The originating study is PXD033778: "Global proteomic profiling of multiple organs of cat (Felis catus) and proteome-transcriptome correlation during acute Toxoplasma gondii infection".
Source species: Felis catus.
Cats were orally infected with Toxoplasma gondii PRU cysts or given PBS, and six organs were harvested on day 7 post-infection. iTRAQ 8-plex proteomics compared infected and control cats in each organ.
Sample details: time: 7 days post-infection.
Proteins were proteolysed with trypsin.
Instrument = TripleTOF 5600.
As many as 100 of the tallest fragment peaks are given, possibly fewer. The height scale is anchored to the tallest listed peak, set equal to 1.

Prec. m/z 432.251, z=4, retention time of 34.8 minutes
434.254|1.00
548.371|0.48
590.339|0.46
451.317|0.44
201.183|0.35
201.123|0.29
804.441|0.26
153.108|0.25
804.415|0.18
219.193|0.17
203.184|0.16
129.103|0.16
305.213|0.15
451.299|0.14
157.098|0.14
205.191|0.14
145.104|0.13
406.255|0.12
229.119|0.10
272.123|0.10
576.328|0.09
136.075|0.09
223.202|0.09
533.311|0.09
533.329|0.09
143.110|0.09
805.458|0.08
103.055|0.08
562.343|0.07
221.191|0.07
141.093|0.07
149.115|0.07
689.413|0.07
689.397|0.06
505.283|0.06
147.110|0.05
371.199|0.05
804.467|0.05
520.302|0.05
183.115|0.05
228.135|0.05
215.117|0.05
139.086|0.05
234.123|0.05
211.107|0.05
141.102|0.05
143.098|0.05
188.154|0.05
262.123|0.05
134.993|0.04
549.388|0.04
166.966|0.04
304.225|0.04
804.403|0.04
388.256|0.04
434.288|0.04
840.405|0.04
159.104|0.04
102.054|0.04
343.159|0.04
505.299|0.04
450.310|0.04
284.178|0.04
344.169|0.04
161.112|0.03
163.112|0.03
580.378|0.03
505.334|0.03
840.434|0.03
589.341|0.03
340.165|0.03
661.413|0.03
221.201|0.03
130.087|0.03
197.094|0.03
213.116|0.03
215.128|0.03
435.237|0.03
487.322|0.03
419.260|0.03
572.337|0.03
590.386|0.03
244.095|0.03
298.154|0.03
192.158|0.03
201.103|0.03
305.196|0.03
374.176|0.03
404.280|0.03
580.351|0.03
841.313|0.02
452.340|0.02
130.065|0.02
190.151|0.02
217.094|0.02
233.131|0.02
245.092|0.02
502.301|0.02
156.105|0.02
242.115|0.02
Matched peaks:
b1: 434.254
y2: 548.371
b3: 590.339
y1: 451.317
b5: 804.441
tag ion: 305.213
int. GVD: 272.123
b4: 689.413
y1-NH3: 434.288
imm E: 102.054
int. DIN: 343.159
b3-H2O: 572.337
Leading candidate: [iTRAQ8plex]-EVGVDINFPK[iTRAQ8plex]
How sure: almost certain, 99%
Other contenders: nothing close
Calculated mass: 1724.9922 Da; Bonds covered: 6 of 9; From protein: AHNAK nucleoprotein (AHNAK, A0ABI8ARF9); Protein positions: 5590-5599; Species: Felis catus